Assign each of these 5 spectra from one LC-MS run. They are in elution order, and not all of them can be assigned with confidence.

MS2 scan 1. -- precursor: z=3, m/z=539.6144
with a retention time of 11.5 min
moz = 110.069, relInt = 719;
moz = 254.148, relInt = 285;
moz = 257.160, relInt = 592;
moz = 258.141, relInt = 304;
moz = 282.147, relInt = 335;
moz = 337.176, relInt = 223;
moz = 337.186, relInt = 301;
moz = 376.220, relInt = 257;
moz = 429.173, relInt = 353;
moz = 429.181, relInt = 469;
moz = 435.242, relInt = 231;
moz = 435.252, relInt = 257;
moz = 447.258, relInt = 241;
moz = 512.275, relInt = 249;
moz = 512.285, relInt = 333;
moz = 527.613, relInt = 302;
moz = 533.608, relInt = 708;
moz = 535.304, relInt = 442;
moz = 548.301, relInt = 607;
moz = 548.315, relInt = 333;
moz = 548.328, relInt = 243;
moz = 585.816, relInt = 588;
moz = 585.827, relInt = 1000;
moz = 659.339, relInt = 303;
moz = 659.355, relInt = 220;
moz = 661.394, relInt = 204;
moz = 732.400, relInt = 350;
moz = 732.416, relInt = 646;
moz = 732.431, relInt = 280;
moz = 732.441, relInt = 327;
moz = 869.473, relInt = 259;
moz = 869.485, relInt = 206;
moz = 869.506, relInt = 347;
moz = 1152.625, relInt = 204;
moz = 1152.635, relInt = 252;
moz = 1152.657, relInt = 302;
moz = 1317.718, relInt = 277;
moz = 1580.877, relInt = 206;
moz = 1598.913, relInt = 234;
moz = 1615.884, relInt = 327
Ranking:
  EGLM[+15.9949]TTVHAITATQK (confidence 99%)
Formula: C68H117N19O24S
Calculated monoisotopic mass: 1615.8240 Da
Cleavages seen: 9 of 14
Stretches of unproven order: E1-L3, T6-V7, T13-K15
Matched peaks:
moz = 110.069, relInt = 719, label = immonium H;
moz = 254.148, relInt = 285, label = unassigned;
moz = 257.160, relInt = 592, label = y2-H2O;
moz = 258.141, relInt = 304, label = y2-NH3;
moz = 282.147, relInt = 335, label = b3-H2O;
moz = 337.176, relInt = 223, label = unassigned;
moz = 337.186, relInt = 301, label = unassigned;
moz = 376.220, relInt = 257, label = y3;
moz = 429.173, relInt = 353, label = unassigned;
moz = 429.181, relInt = 469, label = b4-H2O;
moz = 435.242, relInt = 231, label = y8 2+;
moz = 435.252, relInt = 257, label = unassigned;
moz = 447.258, relInt = 241, label = y4;
moz = 512.275, relInt = 249, label = unassigned;
moz = 512.285, relInt = 333, label = unassigned;
moz = 527.613, relInt = 302, label = unassigned;
moz = 533.608, relInt = 708, label = precursor-H2O 3+;
moz = 535.304, relInt = 442, label = y10 2+;
moz = 548.301, relInt = 607, label = y5;
moz = 548.315, relInt = 333, label = unassigned;
moz = 548.328, relInt = 243, label = unassigned;
moz = 585.816, relInt = 588, label = b11 2+;
moz = 585.827, relInt = 1000, label = y11 2+;
moz = 659.339, relInt = 303, label = y12 2+;
moz = 659.355, relInt = 220, label = unassigned;
moz = 661.394, relInt = 204, label = y6;
moz = 732.400, relInt = 350, label = unassigned;
moz = 732.416, relInt = 646, label = unassigned;
moz = 732.431, relInt = 280, label = y7;
moz = 732.441, relInt = 327, label = unassigned;
moz = 869.473, relInt = 259, label = unassigned;
moz = 869.485, relInt = 206, label = y8;
moz = 869.506, relInt = 347, label = unassigned;
moz = 1152.625, relInt = 204, label = unassigned;
moz = 1152.635, relInt = 252, label = y11-H2O;
moz = 1152.657, relInt = 302, label = unassigned;
moz = 1317.718, relInt = 277, label = y12;
moz = 1580.877, relInt = 206, label = unassigned;
moz = 1598.913, relInt = 234, label = unassigned;
moz = 1615.884, relInt = 327, label = unassigned

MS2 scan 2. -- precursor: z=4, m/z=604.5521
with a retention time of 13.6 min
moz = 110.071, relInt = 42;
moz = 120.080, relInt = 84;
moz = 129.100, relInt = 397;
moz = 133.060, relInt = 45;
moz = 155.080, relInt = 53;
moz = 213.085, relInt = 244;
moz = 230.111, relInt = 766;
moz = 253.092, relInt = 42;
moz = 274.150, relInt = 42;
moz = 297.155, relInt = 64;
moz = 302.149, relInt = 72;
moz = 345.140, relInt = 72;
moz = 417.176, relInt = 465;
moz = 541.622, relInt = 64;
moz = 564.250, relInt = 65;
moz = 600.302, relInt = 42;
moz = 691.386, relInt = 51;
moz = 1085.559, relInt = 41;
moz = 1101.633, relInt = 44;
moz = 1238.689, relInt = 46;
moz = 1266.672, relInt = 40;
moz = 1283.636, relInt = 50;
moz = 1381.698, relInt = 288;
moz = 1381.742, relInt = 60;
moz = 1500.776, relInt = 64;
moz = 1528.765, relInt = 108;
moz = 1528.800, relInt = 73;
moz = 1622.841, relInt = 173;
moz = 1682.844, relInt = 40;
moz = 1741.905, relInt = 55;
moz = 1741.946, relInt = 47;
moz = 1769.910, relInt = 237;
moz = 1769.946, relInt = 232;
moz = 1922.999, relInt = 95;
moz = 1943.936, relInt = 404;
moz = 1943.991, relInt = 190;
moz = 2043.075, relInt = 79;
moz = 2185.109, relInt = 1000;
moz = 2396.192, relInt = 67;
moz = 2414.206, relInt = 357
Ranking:
  [+42.0106]-AKPAQGAKYRGSIHDFPGFDPN (confidence 60%)
Matched peaks:
moz = 110.071, relInt = 42, label = immonium H;
moz = 120.080, relInt = 84, label = immonium F;
moz = 129.100, relInt = 397, label = unassigned;
moz = 133.060, relInt = 45, label = y1;
moz = 155.080, relInt = 53, label = unassigned;
moz = 213.085, relInt = 244, label = y2-NH3;
moz = 230.111, relInt = 766, label = y2;
moz = 253.092, relInt = 42, label = unassigned;
moz = 274.150, relInt = 42, label = unassigned;
moz = 297.155, relInt = 64, label = PAQ internal;
moz = 302.149, relInt = 72, label = FPG internal;
moz = 345.140, relInt = 72, label = y3;
moz = 417.176, relInt = 465, label = DFPG internal;
moz = 541.622, relInt = 64, label = b15 3+;
moz = 564.250, relInt = 65, label = unassigned;
moz = 600.302, relInt = 42, label = precursor-NH3 4+;
moz = 691.386, relInt = 51, label = unassigned;
moz = 1085.559, relInt = 41, label = unassigned;
moz = 1101.633, relInt = 44, label = unassigned;
moz = 1238.689, relInt = 46, label = unassigned;
moz = 1266.672, relInt = 40, label = unassigned;
moz = 1283.636, relInt = 50, label = unassigned;
moz = 1381.698, relInt = 288, label = unassigned;
moz = 1381.742, relInt = 60, label = unassigned;
moz = 1500.776, relInt = 64, label = unassigned;
moz = 1528.765, relInt = 108, label = unassigned;
moz = 1528.800, relInt = 73, label = unassigned;
moz = 1622.841, relInt = 173, label = b15;
moz = 1682.844, relInt = 40, label = unassigned;
moz = 1741.905, relInt = 55, label = a16;
moz = 1741.946, relInt = 47, label = unassigned;
moz = 1769.910, relInt = 237, label = b16;
moz = 1769.946, relInt = 232, label = unassigned;
moz = 1922.999, relInt = 95, label = unassigned;
moz = 1943.936, relInt = 404, label = unassigned;
moz = 1943.991, relInt = 190, label = unassigned;
moz = 2043.075, relInt = 79, label = unassigned;
moz = 2185.109, relInt = 1000, label = unassigned;
moz = 2396.192, relInt = 67, label = unassigned;
moz = 2414.206, relInt = 357, label = unassigned

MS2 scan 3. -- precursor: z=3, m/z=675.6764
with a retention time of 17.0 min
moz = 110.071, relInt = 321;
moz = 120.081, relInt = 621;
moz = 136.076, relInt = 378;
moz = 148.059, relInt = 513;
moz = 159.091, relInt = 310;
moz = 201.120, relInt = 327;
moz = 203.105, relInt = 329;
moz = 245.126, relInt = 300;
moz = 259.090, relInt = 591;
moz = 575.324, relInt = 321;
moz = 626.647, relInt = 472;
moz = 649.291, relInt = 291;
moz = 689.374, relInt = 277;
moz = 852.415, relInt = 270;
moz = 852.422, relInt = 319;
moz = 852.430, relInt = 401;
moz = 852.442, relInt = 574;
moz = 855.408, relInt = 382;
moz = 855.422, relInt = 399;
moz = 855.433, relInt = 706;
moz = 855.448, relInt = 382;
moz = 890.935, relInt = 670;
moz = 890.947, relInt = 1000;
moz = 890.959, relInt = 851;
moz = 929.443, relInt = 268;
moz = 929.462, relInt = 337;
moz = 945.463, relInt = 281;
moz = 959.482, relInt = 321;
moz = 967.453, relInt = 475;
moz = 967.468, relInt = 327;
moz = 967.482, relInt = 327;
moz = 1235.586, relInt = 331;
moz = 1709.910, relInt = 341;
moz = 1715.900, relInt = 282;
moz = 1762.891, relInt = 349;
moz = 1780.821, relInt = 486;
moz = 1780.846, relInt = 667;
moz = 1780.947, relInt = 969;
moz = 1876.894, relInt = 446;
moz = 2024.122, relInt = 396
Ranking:
  FPASADRTVIDYNGERTL (confidence 90%)
Formula: C88H137N25O30
Calculated monoisotopic mass: 2023.9963 Da
Cleavages seen: 8 of 17
Stretches of unproven order: S4-V9, G14-L18
Matched peaks:
moz = 110.071, relInt = 321, label = unassigned;
moz = 120.081, relInt = 621, label = immonium F;
moz = 136.076, relInt = 378, label = immonium Y;
moz = 148.059, relInt = 513, label = unassigned;
moz = 159.091, relInt = 310, label = unassigned;
moz = 201.120, relInt = 327, label = unassigned;
moz = 203.105, relInt = 329, label = unassigned;
moz = 245.126, relInt = 300, label = b2;
moz = 259.090, relInt = 591, label = unassigned;
moz = 575.324, relInt = 321, label = y5;
moz = 626.647, relInt = 472, label = y17 3+;
moz = 649.291, relInt = 291, label = unassigned;
moz = 689.374, relInt = 277, label = y6;
moz = 852.415, relInt = 270, label = unassigned;
moz = 852.422, relInt = 319, label = y7;
moz = 852.430, relInt = 401, label = unassigned;
moz = 852.442, relInt = 574, label = unassigned;
moz = 855.408, relInt = 382, label = unassigned;
moz = 855.422, relInt = 399, label = y15 2+;
moz = 855.433, relInt = 706, label = unassigned;
moz = 855.448, relInt = 382, label = unassigned;
moz = 890.935, relInt = 670, label = unassigned;
moz = 890.947, relInt = 1000, label = y16 2+;
moz = 890.959, relInt = 851, label = unassigned;
moz = 929.443, relInt = 268, label = unassigned;
moz = 929.462, relInt = 337, label = unassigned;
moz = 945.463, relInt = 281, label = b9;
moz = 959.482, relInt = 321, label = unassigned;
moz = 967.453, relInt = 475, label = y8;
moz = 967.468, relInt = 327, label = unassigned;
moz = 967.482, relInt = 327, label = unassigned;
moz = 1235.586, relInt = 331, label = unassigned;
moz = 1709.910, relInt = 341, label = y15;
moz = 1715.900, relInt = 282, label = unassigned;
moz = 1762.891, relInt = 349, label = y16-H2O;
moz = 1780.821, relInt = 486, label = unassigned;
moz = 1780.846, relInt = 667, label = y16;
moz = 1780.947, relInt = 969, label = unassigned;
moz = 1876.894, relInt = 446, label = b17-NH3;
moz = 2024.122, relInt = 396, label = unassigned

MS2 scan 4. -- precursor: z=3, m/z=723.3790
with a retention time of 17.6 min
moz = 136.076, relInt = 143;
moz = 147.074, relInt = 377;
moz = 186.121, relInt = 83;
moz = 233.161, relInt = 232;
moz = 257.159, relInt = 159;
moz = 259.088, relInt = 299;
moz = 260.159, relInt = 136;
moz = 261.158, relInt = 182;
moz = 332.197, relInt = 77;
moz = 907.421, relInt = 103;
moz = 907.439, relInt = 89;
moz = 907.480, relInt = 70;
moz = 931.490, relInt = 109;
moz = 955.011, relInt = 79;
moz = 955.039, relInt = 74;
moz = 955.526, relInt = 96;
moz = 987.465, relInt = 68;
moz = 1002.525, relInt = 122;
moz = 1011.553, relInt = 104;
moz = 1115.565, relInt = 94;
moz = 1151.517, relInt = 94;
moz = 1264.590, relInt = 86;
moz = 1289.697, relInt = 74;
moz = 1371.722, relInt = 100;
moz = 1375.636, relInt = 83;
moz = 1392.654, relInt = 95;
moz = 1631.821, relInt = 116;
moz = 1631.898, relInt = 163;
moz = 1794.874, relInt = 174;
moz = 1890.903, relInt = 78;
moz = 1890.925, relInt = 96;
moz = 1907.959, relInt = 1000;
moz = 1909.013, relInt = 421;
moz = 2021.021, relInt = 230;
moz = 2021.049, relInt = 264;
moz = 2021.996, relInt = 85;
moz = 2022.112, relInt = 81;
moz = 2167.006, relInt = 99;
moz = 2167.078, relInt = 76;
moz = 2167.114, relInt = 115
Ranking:
  IFAGKQLEDGRTLSDYNIQ (confidence 90%)
Formula: C95H150N26O32
Calculated monoisotopic mass: 2167.0909 Da
Cleavages seen: 7 of 18
Stretches of unproven order: I1-F2, G4-D9, G10-D15
Matched peaks:
moz = 136.076, relInt = 143, label = immonium Y;
moz = 147.074, relInt = 377, label = y1;
moz = 186.121, relInt = 83, label = GK internal;
moz = 233.161, relInt = 232, label = a2;
moz = 257.159, relInt = 159, label = KQ internal;
moz = 259.088, relInt = 299, label = unassigned;
moz = 260.159, relInt = 136, label = y2;
moz = 261.158, relInt = 182, label = b2;
moz = 332.197, relInt = 77, label = b3;
moz = 907.421, relInt = 103, label = unassigned;
moz = 907.439, relInt = 89, label = unassigned;
moz = 907.480, relInt = 70, label = unassigned;
moz = 931.490, relInt = 109, label = unassigned;
moz = 955.011, relInt = 79, label = b17 2+;
moz = 955.039, relInt = 74, label = unassigned;
moz = 955.526, relInt = 96, label = b17 2+ M+1;
moz = 987.465, relInt = 68, label = unassigned;
moz = 1002.525, relInt = 122, label = b9;
moz = 1011.553, relInt = 104, label = b18 2+;
moz = 1115.565, relInt = 94, label = unassigned;
moz = 1151.517, relInt = 94, label = unassigned;
moz = 1264.590, relInt = 86, label = y11-NH3;
moz = 1289.697, relInt = 74, label = unassigned;
moz = 1371.722, relInt = 100, label = unassigned;
moz = 1375.636, relInt = 83, label = unassigned;
moz = 1392.654, relInt = 95, label = y12-H2O;
moz = 1631.821, relInt = 116, label = b15;
moz = 1631.898, relInt = 163, label = unassigned;
moz = 1794.874, relInt = 174, label = b16;
moz = 1890.903, relInt = 78, label = unassigned;
moz = 1890.925, relInt = 96, label = b17-H2O;
moz = 1907.959, relInt = 1000, label = y17;
moz = 1909.013, relInt = 421, label = b17;
moz = 2021.021, relInt = 230, label = unassigned;
moz = 2021.049, relInt = 264, label = unassigned;
moz = 2021.996, relInt = 85, label = b18;
moz = 2022.112, relInt = 81, label = unassigned;
moz = 2167.006, relInt = 99, label = unassigned;
moz = 2167.078, relInt = 76, label = unassigned;
moz = 2167.114, relInt = 115, label = unassigned

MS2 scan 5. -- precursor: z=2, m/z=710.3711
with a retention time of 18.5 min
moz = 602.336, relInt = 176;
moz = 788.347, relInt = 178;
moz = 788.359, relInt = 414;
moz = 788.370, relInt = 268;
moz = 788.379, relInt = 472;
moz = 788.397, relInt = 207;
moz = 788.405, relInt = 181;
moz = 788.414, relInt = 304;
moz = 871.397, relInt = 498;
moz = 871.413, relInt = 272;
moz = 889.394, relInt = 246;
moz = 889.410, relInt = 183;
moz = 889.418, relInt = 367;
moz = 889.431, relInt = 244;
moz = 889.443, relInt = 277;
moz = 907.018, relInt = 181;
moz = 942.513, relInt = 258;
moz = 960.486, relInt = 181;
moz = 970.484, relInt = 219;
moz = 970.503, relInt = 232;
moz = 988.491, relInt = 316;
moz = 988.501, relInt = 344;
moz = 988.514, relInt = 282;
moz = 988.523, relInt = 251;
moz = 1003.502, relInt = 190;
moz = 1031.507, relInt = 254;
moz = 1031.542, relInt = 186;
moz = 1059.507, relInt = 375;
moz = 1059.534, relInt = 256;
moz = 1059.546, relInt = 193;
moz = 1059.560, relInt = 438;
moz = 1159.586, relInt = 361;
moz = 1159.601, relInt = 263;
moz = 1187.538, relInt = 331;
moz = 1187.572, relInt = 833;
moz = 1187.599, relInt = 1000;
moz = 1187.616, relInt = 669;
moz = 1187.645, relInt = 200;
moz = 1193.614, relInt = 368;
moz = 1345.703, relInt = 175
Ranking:
  RSWTAADTVAQIT (confidence 99%)
Formula: C61H98N18O21
Calculated monoisotopic mass: 1418.7154 Da
Cleavages seen: 6 of 12
Stretches of unproven order: R1-T4, A5-D7, I12-T13
Matched peaks:
moz = 602.336, relInt = 176, label = unassigned;
moz = 788.347, relInt = 178, label = unassigned;
moz = 788.359, relInt = 414, label = unassigned;
moz = 788.370, relInt = 268, label = b7;
moz = 788.379, relInt = 472, label = unassigned;
moz = 788.397, relInt = 207, label = unassigned;
moz = 788.405, relInt = 181, label = unassigned;
moz = 788.414, relInt = 304, label = unassigned;
moz = 871.397, relInt = 498, label = unassigned;
moz = 871.413, relInt = 272, label = b8-H2O;
moz = 889.394, relInt = 246, label = unassigned;
moz = 889.410, relInt = 183, label = unassigned;
moz = 889.418, relInt = 367, label = b8;
moz = 889.431, relInt = 244, label = unassigned;
moz = 889.443, relInt = 277, label = y9;
moz = 907.018, relInt = 181, label = unassigned;
moz = 942.513, relInt = 258, label = unassigned;
moz = 960.486, relInt = 181, label = a9;
moz = 970.484, relInt = 219, label = b9-H2O;
moz = 970.503, relInt = 232, label = unassigned;
moz = 988.491, relInt = 316, label = b9;
moz = 988.501, relInt = 344, label = unassigned;
moz = 988.514, relInt = 282, label = unassigned;
moz = 988.523, relInt = 251, label = unassigned;
moz = 1003.502, relInt = 190, label = unassigned;
moz = 1031.507, relInt = 254, label = unassigned;
moz = 1031.542, relInt = 186, label = a10;
moz = 1059.507, relInt = 375, label = unassigned;
moz = 1059.534, relInt = 256, label = b10;
moz = 1059.546, relInt = 193, label = unassigned;
moz = 1059.560, relInt = 438, label = unassigned;
moz = 1159.586, relInt = 361, label = y11-NH3;
moz = 1159.601, relInt = 263, label = unassigned;
moz = 1187.538, relInt = 331, label = unassigned;
moz = 1187.572, relInt = 833, label = b11;
moz = 1187.599, relInt = 1000, label = unassigned;
moz = 1187.616, relInt = 669, label = unassigned;
moz = 1187.645, relInt = 200, label = unassigned;
moz = 1193.614, relInt = 368, label = unassigned;
moz = 1345.703, relInt = 175, label = unassigned

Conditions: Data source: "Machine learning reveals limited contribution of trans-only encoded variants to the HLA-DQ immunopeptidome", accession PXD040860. The sample was taken from Homo sapiens. Conditions of this sample: run type: fraction series; strain: IHW09060; material: HLA-homozygous B lymphoblastoid cells; medium: RPMI with 15% fetal bovine serum and sodium pyruvate; extract: HLA-DQ-bound peptides (SPVL3 antibody affinity eluate); fraction: RP-HPLC fraction 21. The peptides went into the measurement without being digested by a protease. The spectra were recorded on TripleTOF 5600.